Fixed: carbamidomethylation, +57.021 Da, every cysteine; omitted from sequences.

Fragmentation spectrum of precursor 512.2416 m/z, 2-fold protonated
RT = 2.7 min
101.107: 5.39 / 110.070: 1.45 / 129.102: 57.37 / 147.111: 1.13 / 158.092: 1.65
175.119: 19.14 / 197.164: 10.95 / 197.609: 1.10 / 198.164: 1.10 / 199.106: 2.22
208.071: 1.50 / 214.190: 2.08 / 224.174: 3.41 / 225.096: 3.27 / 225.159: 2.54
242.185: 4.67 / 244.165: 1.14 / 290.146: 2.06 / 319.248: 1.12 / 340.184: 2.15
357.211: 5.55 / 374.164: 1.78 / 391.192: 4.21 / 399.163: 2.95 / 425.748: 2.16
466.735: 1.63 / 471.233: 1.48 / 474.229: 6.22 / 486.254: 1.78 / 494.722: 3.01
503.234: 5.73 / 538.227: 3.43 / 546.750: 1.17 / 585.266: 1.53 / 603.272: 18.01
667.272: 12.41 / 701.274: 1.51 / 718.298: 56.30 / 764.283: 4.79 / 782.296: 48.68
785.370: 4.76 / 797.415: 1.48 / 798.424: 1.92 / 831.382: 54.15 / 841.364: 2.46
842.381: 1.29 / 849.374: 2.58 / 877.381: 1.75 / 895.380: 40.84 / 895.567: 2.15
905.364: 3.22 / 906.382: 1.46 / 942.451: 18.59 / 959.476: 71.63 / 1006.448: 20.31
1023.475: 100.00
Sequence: KLDEM[Oxidation]TDR (0.99)
Mass error: -1.6 ppm
Cleavages seen: 7 of 7
Peak identities: 101.107 a(1), 158.092 y(1)-NH3, 175.119 y(1), 214.190 a(2), 224.174 b(2)-H2O, 225.159 b(2)-NH3, 242.185 b(2), 290.146 y(2), 340.184 b(3)-NH3, 357.211 b(3), 374.164 y(3)-NH3, 391.192 y(3), 474.229 y(4)-CH4SO, 486.254 b(4), 503.234 parent-H2O^2+, 538.227 y(4), 603.272 y(5)-CH4SO, 667.272 y(5), 718.298 y(6)-CH4SO, 764.283 y(6)-H2O, 782.296 y(6), 785.370 b(7)-CH4SO, 831.382 y(7)-CH4SO, 895.380 y(7), 1023.475 parent

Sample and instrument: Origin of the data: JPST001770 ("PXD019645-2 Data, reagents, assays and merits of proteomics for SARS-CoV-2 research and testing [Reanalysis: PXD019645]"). Enzyme: trypsin. The peptides were measured on Orbitrap Fusion Lumos.